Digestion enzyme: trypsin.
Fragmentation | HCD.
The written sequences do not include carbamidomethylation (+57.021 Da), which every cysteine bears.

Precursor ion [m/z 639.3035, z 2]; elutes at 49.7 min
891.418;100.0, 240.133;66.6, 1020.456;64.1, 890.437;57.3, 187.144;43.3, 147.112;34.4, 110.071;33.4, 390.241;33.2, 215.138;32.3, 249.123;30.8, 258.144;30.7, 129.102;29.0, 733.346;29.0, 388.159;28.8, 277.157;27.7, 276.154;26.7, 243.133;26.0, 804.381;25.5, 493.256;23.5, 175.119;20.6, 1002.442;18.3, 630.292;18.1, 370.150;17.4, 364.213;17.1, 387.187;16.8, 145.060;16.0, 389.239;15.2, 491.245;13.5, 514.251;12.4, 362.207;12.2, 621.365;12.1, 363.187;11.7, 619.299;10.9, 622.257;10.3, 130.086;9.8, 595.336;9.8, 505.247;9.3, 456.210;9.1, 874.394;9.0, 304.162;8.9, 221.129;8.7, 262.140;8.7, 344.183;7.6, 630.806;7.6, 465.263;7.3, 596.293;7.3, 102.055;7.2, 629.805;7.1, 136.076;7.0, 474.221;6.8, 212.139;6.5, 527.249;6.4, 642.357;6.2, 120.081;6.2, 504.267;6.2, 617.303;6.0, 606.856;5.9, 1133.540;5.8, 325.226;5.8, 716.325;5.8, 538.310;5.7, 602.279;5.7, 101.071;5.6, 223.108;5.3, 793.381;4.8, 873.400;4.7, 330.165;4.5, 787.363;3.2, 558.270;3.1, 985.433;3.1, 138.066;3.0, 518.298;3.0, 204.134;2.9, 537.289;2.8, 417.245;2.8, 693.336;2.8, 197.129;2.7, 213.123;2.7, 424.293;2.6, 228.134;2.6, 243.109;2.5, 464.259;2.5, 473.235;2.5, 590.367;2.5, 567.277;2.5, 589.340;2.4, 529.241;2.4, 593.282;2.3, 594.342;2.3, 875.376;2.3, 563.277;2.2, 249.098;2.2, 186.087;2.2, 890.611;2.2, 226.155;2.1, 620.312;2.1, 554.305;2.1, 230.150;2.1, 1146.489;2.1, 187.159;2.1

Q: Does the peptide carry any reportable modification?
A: Yes, this peptide has carbamylation on the N-terminus.

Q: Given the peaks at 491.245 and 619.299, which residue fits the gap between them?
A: A difference of 128.054 is observed; it matches glutamine (Q), residue mass 128.059.

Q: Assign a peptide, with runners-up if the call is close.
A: {"[+43.0058]-TIESANQQTDK": 0.99}

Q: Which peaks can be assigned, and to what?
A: y1+ at 147.112 | y2+ at 262.140 | y3+ at 363.187 | y4+ at 491.245 | y5+ at 619.299 | y6+ at 733.346 | y7+ at 804.381 | y8+ at 891.418 | y9+ at 1020.456 | y10+ at 1133.540 | y10++ at 567.277 | b1+ at 145.060 | b2+ at 258.144 | b3+ at 387.187 | b4+ at 474.221 | b7+ at 787.363 | y1-H2O+ at 129.102 | y1-NH3+ at 130.086 | y4-H2O+ at 473.235 | y5-NH3+ at 602.279 | y6-NH3+ at 716.325 | y8-H2O+ at 873.400 | y8-NH3+ at 874.394 | y9-H2O+ at 1002.442 | y10-H2O++ at 558.270 | b2-H2O+ at 240.133 | b4-H2O+ at 456.210 | b5-H2O+ at 527.249 | a2+ at 230.150 | precursor-H2O++ at 630.292 | internal AN at 186.087 | internal IE-CO at 215.138 | internal NQ at 243.109 | internal IE at 243.133 | internal IES at 330.165 | Imm-Q at 101.071 | Imm-E at 102.055

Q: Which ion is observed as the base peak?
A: m/z 891.418 represents y8+, namely the last 8 residues (SANQQTDK), charge 1+.

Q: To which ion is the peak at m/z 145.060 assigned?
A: mz=145.060; ion=b1+; description=the first residue (T), charge 1+